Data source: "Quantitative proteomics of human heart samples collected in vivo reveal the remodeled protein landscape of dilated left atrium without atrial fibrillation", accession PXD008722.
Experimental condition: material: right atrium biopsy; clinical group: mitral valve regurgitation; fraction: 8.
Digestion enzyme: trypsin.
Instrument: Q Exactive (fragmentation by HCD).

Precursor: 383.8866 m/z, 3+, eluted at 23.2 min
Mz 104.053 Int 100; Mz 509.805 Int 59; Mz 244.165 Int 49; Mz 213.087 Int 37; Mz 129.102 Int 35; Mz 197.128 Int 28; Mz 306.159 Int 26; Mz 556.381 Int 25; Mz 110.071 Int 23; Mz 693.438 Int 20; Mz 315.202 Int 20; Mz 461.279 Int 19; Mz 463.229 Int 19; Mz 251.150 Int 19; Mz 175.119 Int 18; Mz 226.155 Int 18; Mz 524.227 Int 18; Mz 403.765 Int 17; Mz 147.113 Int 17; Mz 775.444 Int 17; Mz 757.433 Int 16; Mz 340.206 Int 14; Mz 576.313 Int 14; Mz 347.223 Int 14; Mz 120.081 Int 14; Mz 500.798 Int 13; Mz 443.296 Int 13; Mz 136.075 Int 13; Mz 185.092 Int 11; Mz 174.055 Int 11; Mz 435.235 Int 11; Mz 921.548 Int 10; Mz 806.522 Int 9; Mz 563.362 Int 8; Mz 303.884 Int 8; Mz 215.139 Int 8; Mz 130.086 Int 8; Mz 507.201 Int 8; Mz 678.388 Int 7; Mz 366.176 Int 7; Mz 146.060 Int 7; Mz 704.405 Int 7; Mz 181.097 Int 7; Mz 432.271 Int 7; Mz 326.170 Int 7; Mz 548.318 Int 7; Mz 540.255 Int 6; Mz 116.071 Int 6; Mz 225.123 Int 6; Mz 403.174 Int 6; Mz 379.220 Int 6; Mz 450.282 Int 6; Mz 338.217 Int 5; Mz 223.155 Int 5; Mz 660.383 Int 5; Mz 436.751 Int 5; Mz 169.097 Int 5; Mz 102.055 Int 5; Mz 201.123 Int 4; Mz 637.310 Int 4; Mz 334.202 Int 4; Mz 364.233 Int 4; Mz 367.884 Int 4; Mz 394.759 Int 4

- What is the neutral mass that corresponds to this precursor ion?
  That works out to 1148.638 Da: (m/z − 1.00728) × 3.

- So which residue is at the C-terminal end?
  K, that is, lysine.

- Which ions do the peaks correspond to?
  147.113 y1+, 244.165 y2+, 315.202 y3+, 443.296 y4+, 556.381 y5+, 693.438 y6+, 347.223 y6++, 806.522 y7+, 403.765 y7++, 921.548 y8+, 461.279 y8++, 509.805 y9++, 340.206 y9+++, 129.102 y1-H2O+, 130.086 y1-NH3+, 226.155 y2-H2O+, 500.798 y9-H2O++, 169.097 int AP, 185.092 int PD-CO, 213.087 int PD, 223.155 int LH-CO, 251.150 int LH, 326.170 int PDL, 364.233 int LHL, 366.176 int DLH, 450.282 int HLKA, 463.229 int PDLH, 576.313 int PDLHL, 704.405 int PDLHLK, 104.053 immonium M, 110.071 immonium H

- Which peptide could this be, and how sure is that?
  MPDLHLKAPK (99%)